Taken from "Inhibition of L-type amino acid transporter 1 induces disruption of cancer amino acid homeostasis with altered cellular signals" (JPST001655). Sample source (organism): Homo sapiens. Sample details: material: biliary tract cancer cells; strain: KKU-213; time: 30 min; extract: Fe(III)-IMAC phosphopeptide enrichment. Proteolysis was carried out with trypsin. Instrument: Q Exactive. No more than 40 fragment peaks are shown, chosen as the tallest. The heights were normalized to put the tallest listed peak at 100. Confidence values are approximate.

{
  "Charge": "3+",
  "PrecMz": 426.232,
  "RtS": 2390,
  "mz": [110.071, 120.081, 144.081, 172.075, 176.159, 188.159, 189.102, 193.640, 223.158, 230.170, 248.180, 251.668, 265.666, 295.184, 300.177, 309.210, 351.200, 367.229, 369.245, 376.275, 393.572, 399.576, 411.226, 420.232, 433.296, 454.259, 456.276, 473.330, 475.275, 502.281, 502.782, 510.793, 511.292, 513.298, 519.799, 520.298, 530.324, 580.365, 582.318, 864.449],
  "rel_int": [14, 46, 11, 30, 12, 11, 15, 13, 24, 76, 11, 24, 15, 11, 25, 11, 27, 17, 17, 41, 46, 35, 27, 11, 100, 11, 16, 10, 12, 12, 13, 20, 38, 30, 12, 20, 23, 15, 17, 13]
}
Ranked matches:
- (tmt)-RSGS(ph)FGK(tmt) - 99%
Mods: a TMT 6/10/11-plex tag on the N-terminus, phosphorylation on S4 and a TMT 6/10/11-plex tag on K7
Formula: C47[13C]8H92N13[15N]2O17P
Calculated monoisotopic mass: 1275.6742 Da
Explained intensity: 49%
Cleavages seen: 5 of 6
Protein: Kinesin light chain 2 (KLC2, Q9H0B6)
Location: 542-548
Ion assignments:
| m/z | ion |
|---|---|
| 120.081 | imm F |
| 193.640 | b1^2 |
| 230.170 | intact tag |
| 265.666 | b3^2 |
| 300.177 | b4-H3PO4^2 |
| 376.275 | y1 |
| 393.572 | precursor-H3PO4^3 |
| 420.232 | precursor-H2O^3 |
| 433.296 | y2 |
| 456.276 | b2-NH3 |
| 513.298 | b3-NH3 |
| 530.324 | b3 |
| 580.365 | y3 |